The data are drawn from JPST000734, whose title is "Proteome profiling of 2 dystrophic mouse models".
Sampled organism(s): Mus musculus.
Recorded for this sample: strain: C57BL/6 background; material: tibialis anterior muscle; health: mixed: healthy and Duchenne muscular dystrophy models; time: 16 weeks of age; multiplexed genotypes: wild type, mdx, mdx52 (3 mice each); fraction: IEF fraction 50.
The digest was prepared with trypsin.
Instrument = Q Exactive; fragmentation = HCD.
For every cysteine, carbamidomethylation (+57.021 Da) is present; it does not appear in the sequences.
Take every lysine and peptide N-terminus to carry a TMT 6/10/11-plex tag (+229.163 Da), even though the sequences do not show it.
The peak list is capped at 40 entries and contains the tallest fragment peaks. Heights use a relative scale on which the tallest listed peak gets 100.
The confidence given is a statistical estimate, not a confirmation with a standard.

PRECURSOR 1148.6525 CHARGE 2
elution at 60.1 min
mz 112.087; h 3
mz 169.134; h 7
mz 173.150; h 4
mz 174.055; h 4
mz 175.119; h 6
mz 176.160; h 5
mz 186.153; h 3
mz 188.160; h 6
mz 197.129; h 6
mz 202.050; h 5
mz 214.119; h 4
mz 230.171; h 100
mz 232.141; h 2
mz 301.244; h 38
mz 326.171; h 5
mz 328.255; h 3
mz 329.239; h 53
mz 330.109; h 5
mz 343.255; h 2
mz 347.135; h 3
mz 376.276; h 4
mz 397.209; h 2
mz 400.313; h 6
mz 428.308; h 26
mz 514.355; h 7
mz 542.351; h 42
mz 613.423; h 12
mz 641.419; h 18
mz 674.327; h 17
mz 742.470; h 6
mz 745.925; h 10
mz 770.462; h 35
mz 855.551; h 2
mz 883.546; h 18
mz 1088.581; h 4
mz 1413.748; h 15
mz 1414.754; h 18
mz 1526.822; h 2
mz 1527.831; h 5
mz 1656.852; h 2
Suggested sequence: VVNVELPVEANLVW(diox)QLGR
ID confidence: 85%
Other possibilities: something else (15%)
PTMs: dioxidation on W14; Theoretical neutral mass: 2295.2790 Da; Error: +5.0 ppm; Intensity explained: 89%; Backbone bonds with an ion: 9 of 17; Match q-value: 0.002; Protein match: Heat shock protein 105 kDa (Hsph1, Q61699); Position in protein: 592-609; Residues the ladder does not order: P7-E9, A10-L16
Fragment ions:
mz 112.087; h 3; id immonium R-NH3
mz 169.134; h 7; id internal PV-CO
mz 173.150; h 4; id unknown
mz 174.055; h 4; id unknown
mz 175.119; h 6; id y1
mz 176.160; h 5; id unknown
mz 186.153; h 3; id unknown
mz 188.160; h 6; id unknown
mz 197.129; h 6; id internal PV
mz 202.050; h 5; id unknown
mz 214.119; h 4; id internal VN
mz 230.171; h 100; id cleaved tag
mz 232.141; h 2; id y2
mz 301.244; h 38; id a1
mz 326.171; h 5; id internal PVE
mz 328.255; h 3; id unknown
mz 329.239; h 53; id b1
mz 330.109; h 5; id unknown
mz 343.255; h 2; id unknown
mz 347.135; h 3; id internal W(diox)Q
mz 376.276; h 4; id unknown
mz 397.209; h 2; id internal PVEA
mz 400.313; h 6; id a2
mz 428.308; h 26; id b2
mz 514.355; h 7; id a3
mz 542.351; h 42; id b3
mz 613.423; h 12; id a4
mz 641.419; h 18; id b4
mz 674.327; h 17; id y5-NH3
mz 742.470; h 6; id a5
mz 745.925; h 10; id unknown
mz 770.462; h 35; id b5
mz 855.551; h 2; id a6
mz 883.546; h 18; id b6
mz 1088.581; h 4; id y9
mz 1413.748; h 15; id y12
mz 1414.754; h 18; id y12 13C
mz 1526.822; h 2; id y13
mz 1527.831; h 5; id unknown
mz 1656.852; h 2; id unknown